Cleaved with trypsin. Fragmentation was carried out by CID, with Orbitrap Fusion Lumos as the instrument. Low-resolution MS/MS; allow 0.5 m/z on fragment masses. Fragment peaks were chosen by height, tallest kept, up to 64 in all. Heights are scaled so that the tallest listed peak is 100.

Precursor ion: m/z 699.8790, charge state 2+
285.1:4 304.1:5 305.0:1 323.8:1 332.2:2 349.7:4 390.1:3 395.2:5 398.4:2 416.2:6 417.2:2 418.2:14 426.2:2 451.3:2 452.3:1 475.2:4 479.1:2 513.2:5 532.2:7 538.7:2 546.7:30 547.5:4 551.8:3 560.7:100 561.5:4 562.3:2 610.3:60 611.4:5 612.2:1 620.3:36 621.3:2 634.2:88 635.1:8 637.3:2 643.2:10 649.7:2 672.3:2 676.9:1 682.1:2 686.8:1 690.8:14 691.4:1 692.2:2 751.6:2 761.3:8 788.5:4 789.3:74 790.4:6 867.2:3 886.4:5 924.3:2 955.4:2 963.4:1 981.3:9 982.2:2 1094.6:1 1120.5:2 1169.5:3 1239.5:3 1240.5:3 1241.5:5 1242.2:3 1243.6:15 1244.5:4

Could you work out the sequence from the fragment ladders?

Precursor m/z 699.8790 at 2+ works out to 1397.743 Da neutral mass.

The y series is read from the C-terminus and starts from water plus a proton (19.018):
y 416.2: +397.2 = an unresolved gap
y 513.2: +97.0 = P
y 610.3: +97.1 = P
y 867.2: +256.9 = possibly A + W, or C(+57.02) + P, or E + Q, or R + T
y 981.3: +114.1 = tentatively N, or G + G
Spacing between the final y ion and MH+: 417.5 = L/I with the terminal +304.21

Starting from a proton (1.007), the b series reads from the N-terminus:
b1 418.2: +417.2 = L/I with the terminal +304.21
b2 475.2: +57.0 = G
b3 532.2: +57.0 = G
b5 789.3: +257.1 = possibly A + W, or C(+57.02) + P, or E + Q, or R + T
b6 886.4: +97.1 = P
b8 1120.5: +234.1 = possibly A + Y, or F + S, or H + P, or M(+15.99) + S
From the last b ion to the whole peptide (MH+ - H2O): 260.2 = possibly E + M, or F + L/I, or L/I + M(+15.99), or P + Y

From b 1120.5, y 416.2 and the neutral mass: 136.9 = H

So far the sequence reads [TMTpro]-LGG{257.1}PPH{260.2}, with masses in place of the unread parts. Each L may be isoleucine.

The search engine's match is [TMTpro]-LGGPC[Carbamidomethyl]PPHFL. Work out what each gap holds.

Gap 257.1 -> PC[Carbamidomethyl] (257.083)
Gap 260.2 -> FL (260.152)
Calculated mass 1397.745 Da; observed 1397.743 Da.

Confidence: near certain, 99%
Annotation: y3 = 416.2; y4 = 513.2; y5 = 610.3; y7 = 867.2; y9 = 981.3; b1 = 418.2; b2 = 475.2; b3 = 532.2; b5 = 789.3; b6 = 886.4; b8 = 1120.5; b8^2 = 560.7; b9^2 = 634.2; a1 = 390.1; a5 = 761.3; a9 = 1239.5; prec-18^2 = 690.8; y3 M+1 = 417.2; b5 M+1 = 790.4; y9 M+1 = 982.2